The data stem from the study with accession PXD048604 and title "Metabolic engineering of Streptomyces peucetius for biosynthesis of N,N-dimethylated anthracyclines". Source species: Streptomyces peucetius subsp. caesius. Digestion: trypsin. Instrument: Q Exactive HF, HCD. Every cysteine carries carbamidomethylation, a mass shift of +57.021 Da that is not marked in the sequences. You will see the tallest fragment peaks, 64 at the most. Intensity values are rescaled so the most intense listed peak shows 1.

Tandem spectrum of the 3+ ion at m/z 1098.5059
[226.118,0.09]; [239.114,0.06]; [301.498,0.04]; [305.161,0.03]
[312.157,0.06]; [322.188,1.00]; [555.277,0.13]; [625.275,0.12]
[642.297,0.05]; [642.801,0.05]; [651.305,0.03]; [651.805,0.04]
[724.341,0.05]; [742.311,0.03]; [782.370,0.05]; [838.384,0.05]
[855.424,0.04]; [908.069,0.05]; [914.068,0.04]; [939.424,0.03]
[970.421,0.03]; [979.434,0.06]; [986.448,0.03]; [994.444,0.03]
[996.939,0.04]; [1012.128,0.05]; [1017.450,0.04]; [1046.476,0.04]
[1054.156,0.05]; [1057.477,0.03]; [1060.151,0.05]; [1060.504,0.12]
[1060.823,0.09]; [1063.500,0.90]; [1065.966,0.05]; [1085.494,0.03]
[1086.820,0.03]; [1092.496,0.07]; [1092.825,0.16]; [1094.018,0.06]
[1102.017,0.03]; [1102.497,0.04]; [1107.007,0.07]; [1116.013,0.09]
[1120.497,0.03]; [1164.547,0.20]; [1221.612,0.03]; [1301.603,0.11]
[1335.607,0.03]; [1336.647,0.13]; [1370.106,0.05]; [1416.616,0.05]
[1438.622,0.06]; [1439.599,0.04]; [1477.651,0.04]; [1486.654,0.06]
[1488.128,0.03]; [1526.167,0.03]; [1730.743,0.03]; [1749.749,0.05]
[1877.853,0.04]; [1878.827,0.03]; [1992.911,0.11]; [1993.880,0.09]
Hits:
- DKPVDGSRPTPADSSGYFDHTPQNVGMDFR	high
PTMs: none
Elemental formula: C141H209N41O49S
Calculated monoisotopic mass: 3292.4844 Da
Precursor error: +3.5 ppm
Cleavages seen: 13 of 29
Source protein: Glutamine synthetase family protein (OGH68_09860, A0ABY6I7N5)
Protein's organism: Streptomyces peucetius
Order not fixed by the main ion series: K2-D5, G6-R8, P9-A12, S14-F18, P22-Q23, G26-D28, F29-R30
Fragment matches:
[226.118,0.09] <b2-H2O>; [239.114,0.06] <int. HT>; [301.498,0.04] <?>; [305.161,0.03] <y2-NH3>
[312.157,0.06] <int. PVD>; [322.188,1.00] <y2>; [555.277,0.13] <b5>; [625.275,0.12] <y5>
[642.297,0.05] <y11-H2O 2+>; [642.801,0.05] <y11-NH3 2+>; [651.305,0.03] <y11 2+>; [651.805,0.04] <y11 2+ iso1>
[724.341,0.05] <y6>; [742.311,0.03] <?>; [782.370,0.05] <?>; [838.384,0.05] <y7>
[855.424,0.04] <b8>; [908.069,0.05] <?>; [914.068,0.04] <?>; [939.424,0.03] <b18 2+>
[970.421,0.03] <y17-H2O 2+>; [979.434,0.06] <y17 2+>; [986.448,0.03] <?>; [994.444,0.03] <?>
[996.939,0.04] <b19 2+>; [1012.128,0.05] <?>; [1017.450,0.04] <?>; [1046.476,0.04] <y9-NH3>
[1054.156,0.05] <?>; [1057.477,0.03] <?>; [1060.151,0.05] <y29 3+>; [1060.504,0.12] <?>
[1060.823,0.09] <?>; [1063.500,0.90] <y9>; [1065.966,0.05] <?>; [1085.494,0.03] <?>
[1086.820,0.03] <?>; [1092.496,0.07] <p-H2O 3+>; [1092.825,0.16] <p-NH3 3+>; [1094.018,0.06] <?>
[1102.017,0.03] <?>; [1102.497,0.04] <?>; [1107.007,0.07] <b21-H2O 2+>; [1116.013,0.09] <b21 2+>
[1120.497,0.03] <?>; [1164.547,0.20] <y10>; [1221.612,0.03] <b12>; [1301.603,0.11] <y11>
[1335.607,0.03] <?>; [1336.647,0.13] <b13>; [1370.106,0.05] <y25 2+>; [1416.616,0.05] <y12>
[1438.622,0.06] <?>; [1439.599,0.04] <?>; [1477.651,0.04] <b28-H2O 2+>; [1486.654,0.06] <b28 2+>
[1488.128,0.03] <?>; [1526.167,0.03] <?>; [1730.743,0.03] <?>; [1749.749,0.05] <?>
[1877.853,0.04] <b18>; [1878.827,0.03] <?>; [1992.911,0.11] <b19>; [1993.880,0.09] <?>